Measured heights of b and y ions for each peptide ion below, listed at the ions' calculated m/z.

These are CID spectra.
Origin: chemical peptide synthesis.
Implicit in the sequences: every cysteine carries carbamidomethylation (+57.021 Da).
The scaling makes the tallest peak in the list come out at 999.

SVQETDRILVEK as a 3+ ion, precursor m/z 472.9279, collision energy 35
-----
147.1128|4 y1
187.1077|100 b2
188.1155|8 y3 2+
244.6576|1 y4 2+
276.1554|3 y2
301.1996|1 y5 2+
315.1663|18 b3
375.2238|11 y3
379.2502|6 y6 2+
408.6960|7 b7 2+
436.7636|9 y7 2+
444.2089|32 b4
465.2380|8 b8 2+
487.2875|31 y8 2+
488.3079|13 y4
521.7800|6 b9 2+
545.2566|1 b5
551.8088|97 y9 2+
571.3142|2 b10 2+
601.3920|6 y5
615.8381|999 y10 2+
635.8355|6 b11 2+
660.2835|1 b6
665.3723|10 y11 2+
757.4930|1 y6
816.3846|9 b7
872.5200|1 y7
929.4687|1 b8
973.5677|1 y8
1042.5527|1 b9
1102.6102|1 y9
1141.6212|1 b10
-----

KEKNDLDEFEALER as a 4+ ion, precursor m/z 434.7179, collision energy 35
-----
129.4181|9 b3 3+
152.5844|1 y2 2+
167.4324|1 b4 3+
175.1190|58 y1
209.1264|93 y3 2+
243.4694|8 b6 3+
244.6450|208 y4 2+
258.1448|6 b2
281.8117|3 b7 3+
304.1616|359 y2
309.1663|32 y5 2+
364.7005|25 b6 2+
373.8488|33 b9 3+
382.7005|12 y6 2+
386.2398|8 b3
417.2456|923 y3
422.2140|29 b7 2+
440.5420|121 b11 3+
447.2218|4 y7 2+
478.2367|63 b12 3+
486.7353|307 b8 2+
488.2827|544 y4
493.5756|10 y12 3+
500.2827|8 b4
504.7353|8 y8 2+
521.2509|23 b13 3+
536.5898|21 y13 3+
560.2695|445 b9 2+
561.2773|545 y9 2+
617.3253|96 y5
624.7908|999 b10 2+
660.3093|574 b11 2+
716.8514|5 b12 2+
728.3937|4 b6
764.3937|1 y6
843.4207|1 b7
972.4633|1 b8
1008.4633|1 y8
-----

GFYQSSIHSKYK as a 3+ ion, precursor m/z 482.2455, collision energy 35
-----
147.1128|1 y1
205.0972|73 b2
263.1552|1 y4 2+
310.1761|3 y2
331.6847|4 y5 2+
368.1605|27 b3
388.2267|4 y6 2+
431.7427|18 y7 2+
438.2711|1 y3
460.7167|5 b8 2+
475.2587|99 y8 2+
496.2191|4 b4
504.2327|1 b9 2+
525.3031|4 y4
539.2880|152 y9 2+
568.2802|1 b10 2+
583.2511|4 b5
620.8196|999 y10 2+
649.8118|4 b11 2+
662.3621|3 y5
670.2831|2 b6
694.3539|1 y11 2+
775.4461|1 y6
783.3672|1 b7
862.4781|1 y7
949.5101|2 y8
1077.5687|1 y9
1135.5531|1 b10
-----

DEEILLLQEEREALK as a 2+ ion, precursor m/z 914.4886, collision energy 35
-----
260.1969|24 y2
331.2340|80 y3
374.1194|365 b3
437.7351|10 y7 2+
460.2766|68 y4
487.2035|376 b4
501.7644|12 y8 2+
558.3064|28 y9 2+
600.2875|415 b5
614.8484|168 y10 2+
616.3777|318 y5
671.3904|208 y11 2+
684.8539|151 b11 2+
713.3716|491 b6
727.9325|223 y12 2+
745.4203|290 y6
749.3752|197 b12 2+
784.8937|59 b13 2+
792.4538|267 y13 2+
826.4557|298 b7
841.4358|60 b14 2+
856.9751|878 y14 2+
874.4629|530 y7
954.5142|64 b8
1002.5214|765 y8
1083.5569|149 b9
1115.6055|999 y9
1212.5994|111 b10
1228.6896|660 y10
1341.7737|383 y11
1368.7006|134 b11
1454.8577|34 y12
1497.7432|215 b12
1568.7803|520 b13
1583.9003|10 y13
1681.8643|535 b14
-----

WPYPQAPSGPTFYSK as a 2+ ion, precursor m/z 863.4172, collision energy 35
-----
284.1393|43 b2
397.2082|184 y3
400.2029|23 y7 2+
447.2027|431 b3
492.2453|21 y9 2+
544.2554|70 b4
544.2766|70 y4
591.7931|29 y11 2+
640.3195|307 y12 2+
645.3243|86 y5
672.3140|116 b5
721.8512|658 y13 2+
742.3770|163 y6
743.3511|288 b6
770.3776|744 y14 2+
799.3985|237 y7
840.4039|253 b7
886.4305|29 y8
927.4359|85 b8
983.4833|804 y9
984.4574|327 b9
1054.5204|250 y10
1081.5101|75 b10
1182.5579|152 b11
1182.5790|152 y11
1279.6317|999 y12
1329.6262|139 b12
1442.6951|96 y13
1492.6896|107 b13
1539.7478|37 y14
1579.7216|28 b14
-----

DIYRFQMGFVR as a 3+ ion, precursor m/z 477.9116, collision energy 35
-----
175.1190|171 y1
211.1315|20 y3 2+
229.1183|999 b2
239.6423|30 y4 2+
274.1874|148 y2
274.6450|148 b4 2+
305.1625|204 y5 2+
348.1792|63 b5 2+
369.1918|53 y6 2+
392.1816|166 b3
421.2558|312 y3
442.7260|165 y7 2+
477.7287|7 b7 2+
478.2773|7 y4
506.2395|275 b8 2+
520.7766|341 y8 2+
548.2827|139 b4
579.7737|56 b9 2+
609.3177|738 y5
629.3079|52 b10 2+
695.3511|66 b5
737.3763|50 y6
823.4097|239 b6
884.4447|35 y7
954.4502|13 b7
1011.4717|5 b8
-----